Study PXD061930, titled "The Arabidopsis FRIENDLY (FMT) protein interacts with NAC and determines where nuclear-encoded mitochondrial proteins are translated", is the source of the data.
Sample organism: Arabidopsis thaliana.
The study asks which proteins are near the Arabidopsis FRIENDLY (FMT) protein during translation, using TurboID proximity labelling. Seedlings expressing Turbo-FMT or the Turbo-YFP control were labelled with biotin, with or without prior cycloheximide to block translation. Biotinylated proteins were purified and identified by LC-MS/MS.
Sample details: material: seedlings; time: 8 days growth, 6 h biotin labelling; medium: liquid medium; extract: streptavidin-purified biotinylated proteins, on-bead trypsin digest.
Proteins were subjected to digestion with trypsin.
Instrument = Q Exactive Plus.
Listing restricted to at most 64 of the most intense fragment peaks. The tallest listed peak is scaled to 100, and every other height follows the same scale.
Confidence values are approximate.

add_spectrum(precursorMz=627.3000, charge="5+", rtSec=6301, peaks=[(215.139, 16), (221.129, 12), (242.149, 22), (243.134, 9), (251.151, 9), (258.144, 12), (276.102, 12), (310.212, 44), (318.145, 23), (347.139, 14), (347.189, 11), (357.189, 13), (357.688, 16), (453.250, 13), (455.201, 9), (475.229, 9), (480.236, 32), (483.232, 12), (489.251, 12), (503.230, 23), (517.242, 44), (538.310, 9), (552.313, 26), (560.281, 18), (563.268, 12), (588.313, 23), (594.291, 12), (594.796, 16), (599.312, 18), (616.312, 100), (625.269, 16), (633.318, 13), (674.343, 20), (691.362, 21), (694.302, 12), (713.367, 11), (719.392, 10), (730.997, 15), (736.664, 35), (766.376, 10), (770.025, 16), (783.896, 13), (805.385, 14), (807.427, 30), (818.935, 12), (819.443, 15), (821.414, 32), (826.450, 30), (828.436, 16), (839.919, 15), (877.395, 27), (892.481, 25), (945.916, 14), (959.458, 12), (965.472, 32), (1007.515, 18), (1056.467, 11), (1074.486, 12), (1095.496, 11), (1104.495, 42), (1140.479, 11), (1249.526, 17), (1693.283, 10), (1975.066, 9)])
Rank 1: IM(ox)GAAGVPLVPGYHGHEQDIDHMKSEAEK [90%]
Mods: oxidation on M2 | Molecular formula: C135H210N38O44S2 | Calculated monoisotopic mass: 3131.4805 Da | Error: -5.4 ppm | Intensity explained: 53% | Bond coverage: 14 of 28 | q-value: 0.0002 | Neutral mass: 3131.464 Da
Peak labels: b7 at 616.312 | internal-VPL at 310.212 | b6 at 517.242 | y19²⁺ at 1104.495 | y19³⁺ at 736.664 | y8²⁺ at 480.236 | b9 at 826.450 | y15²⁺ at 877.395 | b7-CH4SO at 552.313 | b3 at 318.145 | y6 at 691.362 | y6-NH3 at 674.343 | y10²⁺ isotope at 594.796 | y16²⁺ at 945.916 | y7-NH3 at 805.385 | internal-M(ox)GAA at 347.139 | internal-M(ox)GA at 276.102 | a6 at 489.251 | y8 at 959.458 | y5 at 563.268 | y10²⁺ at 594.291 | y2-H2O at 258.144 | y9 at 1074.486 | y3 at 347.189 | y19-H2O²⁺ at 1095.496 | b8 at 713.367 | y9-H2O at 1056.467 | internal-PGYH at 455.201